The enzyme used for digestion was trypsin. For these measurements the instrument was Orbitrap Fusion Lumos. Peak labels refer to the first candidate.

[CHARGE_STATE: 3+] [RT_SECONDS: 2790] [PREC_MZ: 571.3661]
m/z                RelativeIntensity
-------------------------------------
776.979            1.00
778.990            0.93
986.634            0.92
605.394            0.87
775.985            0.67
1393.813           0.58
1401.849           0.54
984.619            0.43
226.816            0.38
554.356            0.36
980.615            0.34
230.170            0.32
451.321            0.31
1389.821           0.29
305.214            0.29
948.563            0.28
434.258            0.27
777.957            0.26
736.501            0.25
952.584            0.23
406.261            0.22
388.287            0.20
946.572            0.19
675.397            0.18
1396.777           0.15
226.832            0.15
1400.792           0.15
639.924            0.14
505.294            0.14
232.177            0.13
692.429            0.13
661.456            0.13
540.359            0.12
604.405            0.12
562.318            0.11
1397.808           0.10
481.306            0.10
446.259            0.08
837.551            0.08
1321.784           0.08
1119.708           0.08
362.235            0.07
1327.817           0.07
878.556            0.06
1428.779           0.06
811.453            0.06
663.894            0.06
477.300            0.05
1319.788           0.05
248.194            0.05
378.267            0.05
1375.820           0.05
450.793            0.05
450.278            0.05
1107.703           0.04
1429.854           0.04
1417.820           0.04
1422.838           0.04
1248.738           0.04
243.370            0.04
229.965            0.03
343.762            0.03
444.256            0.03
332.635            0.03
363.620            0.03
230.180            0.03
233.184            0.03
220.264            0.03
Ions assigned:
y_1 +K(tmtpro): 451.321
y_3 +PG: 605.394
y_6 2+ +GLK(tmtpro): 604.405
y_7 2+ +A: 639.924
b_1 +(tmtpro)-E: 434.258
b_2 +A: 505.294
b_3 +G: 562.318
b_4 +L: 675.397
b_5 +K(tmtpro): 1107.703
b_5 2+: 554.356
a_1: 406.261
a_2: 477.300
tag ion: 305.214
Peptide: (tmtpro)-EAGLK(tmtpro)PGK(tmtpro) (prob. 99%)
Intensity explained: 23% | Bond coverage: 6 of 7 | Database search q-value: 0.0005